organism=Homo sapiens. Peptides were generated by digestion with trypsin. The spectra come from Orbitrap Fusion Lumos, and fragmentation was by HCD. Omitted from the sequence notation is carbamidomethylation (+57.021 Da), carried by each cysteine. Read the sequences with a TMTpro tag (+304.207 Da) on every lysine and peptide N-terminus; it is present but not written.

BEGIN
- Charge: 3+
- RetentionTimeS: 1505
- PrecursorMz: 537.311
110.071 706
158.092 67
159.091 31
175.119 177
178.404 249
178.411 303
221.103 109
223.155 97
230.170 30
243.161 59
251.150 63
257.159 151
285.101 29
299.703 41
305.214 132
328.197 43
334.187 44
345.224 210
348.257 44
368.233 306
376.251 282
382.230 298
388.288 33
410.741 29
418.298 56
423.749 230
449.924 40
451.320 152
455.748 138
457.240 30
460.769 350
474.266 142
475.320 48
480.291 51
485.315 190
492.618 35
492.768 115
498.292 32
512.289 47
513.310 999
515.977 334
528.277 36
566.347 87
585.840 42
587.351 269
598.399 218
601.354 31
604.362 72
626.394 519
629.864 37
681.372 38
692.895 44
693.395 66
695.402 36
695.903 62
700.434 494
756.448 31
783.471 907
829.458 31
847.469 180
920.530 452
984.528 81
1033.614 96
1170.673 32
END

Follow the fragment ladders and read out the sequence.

At charge 3+, a precursor m/z of 537.311 gives a neutral mass of 1608.911 Da.

Starting from water plus a proton (19.018), the y series reads from the C-terminus:
y1 175.119: +156.101 = R
y3 345.224: +170.105 = a gap, perhaps A + V, or G + L/I
y4 474.266: +129.042 = E
y5 587.351: +113.085 = L/I
y6 700.434: +113.083 = L/I
y7 847.469: +147.035 = M(+15.99)
y8 984.528: +137.059 = H
Final y -> MH+: 625.39 = a stretch that the mass alone does not identify

Start at 1.007 (a proton) and follow the b series from the N-terminus:
b1 376.251: +375.244 = A with the terminal +304.21
b2 513.310: +137.059 = H
b3 626.394: +113.084 = L/I

These steps get as far as AHLHM(ox)LLE<gap 170.105>R, leaving the gaps open. L stands for leucine or isoleucine, which have the same mass.

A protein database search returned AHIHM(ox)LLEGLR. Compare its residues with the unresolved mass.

- GL: calculated 170.106, observed 170.105
Total: 1608.909 Da calculated, 1608.911 Da from the precursor.

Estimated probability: 99%
Marked peaks:
- 110.071: imm(H)
- 158.092: y_1-NH3
- 175.119: y_1
- 223.155: int. HI-CO
- 251.150: int. HI
- 257.159: b_2^2+
- 285.101: int. HM(ox)
- 305.214: whole tag
- 328.197: y_3-NH3
- 345.224: y_3
- 348.257: a_1
- 376.251: b_1
- 382.230: b_4^2+
- 455.748: b_5^2+
- 457.240: y_4-NH3
- 460.769: y_8-CH4SO^2+
- 474.266: y_4
- 485.315: a_2
- 492.768: y_8^2+
- 512.289: b_6^2+
- 513.310: b_2
- 515.977: precursor-CH4SO^3+
- 587.351: y_5
- 598.399: a_3
- 626.394: b_3
- 700.434: y_6
- 783.471: y_7-CH4SO
- 829.458: y_7-H2O
- 847.469: y_7
- 920.530: y_8-CH4SO
- 984.528: y_8
- 1033.614: y_9-CH4SO
- 1170.673: y_10-CH4SO